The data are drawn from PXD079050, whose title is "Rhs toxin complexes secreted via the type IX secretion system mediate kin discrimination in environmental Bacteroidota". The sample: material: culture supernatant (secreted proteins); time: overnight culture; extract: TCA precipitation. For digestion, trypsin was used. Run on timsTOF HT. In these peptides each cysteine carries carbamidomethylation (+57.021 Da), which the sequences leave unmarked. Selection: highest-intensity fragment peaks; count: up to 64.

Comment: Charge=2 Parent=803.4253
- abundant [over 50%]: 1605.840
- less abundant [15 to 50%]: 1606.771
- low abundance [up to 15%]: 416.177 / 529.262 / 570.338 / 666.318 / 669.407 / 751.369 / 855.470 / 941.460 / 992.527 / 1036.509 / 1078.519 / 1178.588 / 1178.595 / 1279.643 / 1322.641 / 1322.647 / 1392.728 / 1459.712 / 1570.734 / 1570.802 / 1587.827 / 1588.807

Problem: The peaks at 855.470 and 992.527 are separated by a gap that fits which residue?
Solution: Here the gap is 137.057, a match for histidine (H) with its residue mass of 137.059.

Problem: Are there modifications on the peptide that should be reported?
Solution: None to report.

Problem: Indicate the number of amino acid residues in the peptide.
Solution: 15 residues.

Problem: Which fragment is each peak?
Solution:
| m/z | ion |
|---|---|
| 570.338 | y5 |
| 669.407 | y6 |
| 855.470 | y8 |
| 992.527 | y9 |
| 1178.588 | y11 |
| 1279.643 | y12 |
| 1392.728 | y13 |
| 751.369 | b7 |
| 1036.509 | b10 |
| 1605.840 | parent |

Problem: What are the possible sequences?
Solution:
* NVLTGEHGEVPAVQR - confident

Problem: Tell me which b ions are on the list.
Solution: b7 and b10.

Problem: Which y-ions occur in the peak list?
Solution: y5, y6, y8, y9, y11, y12 and y13.

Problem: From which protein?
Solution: Aconitate hydratase A (D1632_00970, A0A3M7LEP3), residues 609 to 623 (not unique: other genes encoding it, 1).